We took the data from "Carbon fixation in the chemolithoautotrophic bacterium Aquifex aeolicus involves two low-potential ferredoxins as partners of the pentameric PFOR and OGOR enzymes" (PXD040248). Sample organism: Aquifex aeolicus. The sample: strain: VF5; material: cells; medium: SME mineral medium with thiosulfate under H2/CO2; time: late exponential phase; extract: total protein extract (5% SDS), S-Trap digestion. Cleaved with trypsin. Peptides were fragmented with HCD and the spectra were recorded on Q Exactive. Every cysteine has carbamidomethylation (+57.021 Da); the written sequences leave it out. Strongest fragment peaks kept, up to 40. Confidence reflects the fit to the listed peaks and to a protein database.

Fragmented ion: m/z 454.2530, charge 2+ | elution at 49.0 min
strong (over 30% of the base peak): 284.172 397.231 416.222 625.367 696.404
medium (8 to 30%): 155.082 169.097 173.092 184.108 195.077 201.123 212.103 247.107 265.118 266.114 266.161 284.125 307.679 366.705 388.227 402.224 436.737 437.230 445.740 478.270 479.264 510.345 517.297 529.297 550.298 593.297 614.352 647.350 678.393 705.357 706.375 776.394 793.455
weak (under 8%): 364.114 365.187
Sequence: NPADLLHK
Confidence: 99%
Lower-ranked matches: none
Mods: none
Formula: C40H66N12O12
Matched intensity: 58%
Backbone bonds with an ion: 5 of 7
Source protein: Bacterio-opsin activator (aq_2056, O67839)
Observed mass: 906.491 Da
Stretches of unproven order: H7-K8
Fragment annotation:
  169.097 internal PA
  184.108 a2
  195.077 b2-17
  212.103 b2
  266.114 b3-17
  266.161 y2-18
  284.125 internal PAD
  284.172 y2
  388.227 y7-18^2+
  397.231 y7^2+
  445.740 precursor-17^2+
  479.264 internal DLLH
  510.345 y4
  625.367 y5
  647.350 internal PADLLH
  678.393 y6-18
  696.404 y6
  793.455 y7